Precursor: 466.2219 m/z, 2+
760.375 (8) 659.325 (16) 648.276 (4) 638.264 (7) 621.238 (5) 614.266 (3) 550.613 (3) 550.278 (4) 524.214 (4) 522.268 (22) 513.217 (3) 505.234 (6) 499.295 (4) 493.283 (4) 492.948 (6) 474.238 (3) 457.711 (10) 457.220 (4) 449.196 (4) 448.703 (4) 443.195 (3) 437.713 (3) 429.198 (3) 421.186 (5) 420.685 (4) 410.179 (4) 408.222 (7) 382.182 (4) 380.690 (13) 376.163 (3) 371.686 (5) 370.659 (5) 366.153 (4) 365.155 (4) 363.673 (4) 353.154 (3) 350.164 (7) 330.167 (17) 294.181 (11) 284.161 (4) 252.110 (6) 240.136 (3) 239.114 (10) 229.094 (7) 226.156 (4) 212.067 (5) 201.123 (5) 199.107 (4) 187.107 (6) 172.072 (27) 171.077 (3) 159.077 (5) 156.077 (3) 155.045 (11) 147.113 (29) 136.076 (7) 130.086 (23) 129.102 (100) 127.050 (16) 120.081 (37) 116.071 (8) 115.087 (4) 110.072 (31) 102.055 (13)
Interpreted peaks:
m/z 147.113: y1 +K
m/z 294.181: y2 +F
m/z 408.222: y3 +N
m/z 522.268: y4 +N
m/z 659.325: y5 +H
m/z 330.167: y5(2+)
m/z 760.375: y6 +T
m/z 380.690: y6(2+)
m/z 437.713: y7(2+) +N
m/z 172.072: b2 +GN
m/z 410.179: b4 +TH
m/z 638.264: b6 +NN
m/z 129.102: y1-H2O
m/z 130.086: y1-NH3
m/z 371.686: y6-H2O(2+)
m/z 429.198: y7-NH3(2+)
m/z 155.045: b2-NH3
m/z 621.238: b6-NH3
m/z 382.182: a4
m/z 457.220: precursor-H2O(2+)
m/z 457.711: precursor-NH3(2+)
m/z 229.094: internal NN
m/z 239.114: internal TH
m/z 252.110: internal HN
m/z 353.154: internal NTH
m/z 366.153: internal HNN
m/z 376.163: internal NNF
m/z 513.217: internal HNNF
m/z 110.072: Imm-H
m/z 120.081: Imm-F
Call: GNTHNNFK
ID confidence: confident, 99%
Share of listed intensity explained: 72%
From protein: creatine kinase (C7ASM1)
Location: 4-11
Observed mass: 930.429 Da

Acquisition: The sample was obtained from Siniperca chuatsi. The study profiles the peptidome of Chouguiyu, a traditional fermented mandarin fish, after 0, 4 and 8 days of fermentation, with three samples per time point. It aims to identify ACE inhibitory peptides, their precursor proteins, and the microbes whose proteases may form them. Recorded for this sample: material: fermented fish (Chouguiyu); treatment: spontaneous fermentation; time: 8 days fermentation; extract: peptide extract (0.01 M HCl, ethanol deproteinised). Sample preparation did not include digestion with a protease. Precursors were fragmented using HCD; instrument: Q Exactive HF.